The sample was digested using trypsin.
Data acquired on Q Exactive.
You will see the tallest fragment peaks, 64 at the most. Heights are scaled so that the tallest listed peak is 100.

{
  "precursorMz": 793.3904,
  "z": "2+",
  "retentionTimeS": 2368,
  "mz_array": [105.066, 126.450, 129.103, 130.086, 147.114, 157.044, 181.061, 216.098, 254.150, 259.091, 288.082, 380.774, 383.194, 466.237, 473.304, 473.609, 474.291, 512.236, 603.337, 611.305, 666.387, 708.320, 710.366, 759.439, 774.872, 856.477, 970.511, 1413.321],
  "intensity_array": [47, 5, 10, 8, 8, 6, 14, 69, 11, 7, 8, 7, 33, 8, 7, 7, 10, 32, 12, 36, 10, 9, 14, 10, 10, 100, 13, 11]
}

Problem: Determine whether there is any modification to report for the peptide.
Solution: No modifications to list.

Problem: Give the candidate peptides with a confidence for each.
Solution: SQGDDLNPGVEEVVK
Match confidence: 99%

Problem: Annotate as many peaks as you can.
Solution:
| m/z | ion |
|---|---|
| 129.10 | y1-H2O+ |
| 130.09 | y1-NH3+ |
| 147.11 | y1+ |
| 216.10 | b2+ |
| 254.15 | PGV internal |
| 259.09 | EE internal |
| 288.08 | GDD internal |
| 383.19 | PGVE internal |
| 474.29 | y4+ |
| 512.24 | PGVEE internal |
| 603.34 | y5+ |
| 611.31 | PGVEEV internal |
| 759.44 | y7+ |
| 856.48 | y8+ |
| 970.51 | y9+ |

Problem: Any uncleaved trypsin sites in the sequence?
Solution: Missed cleavages: none.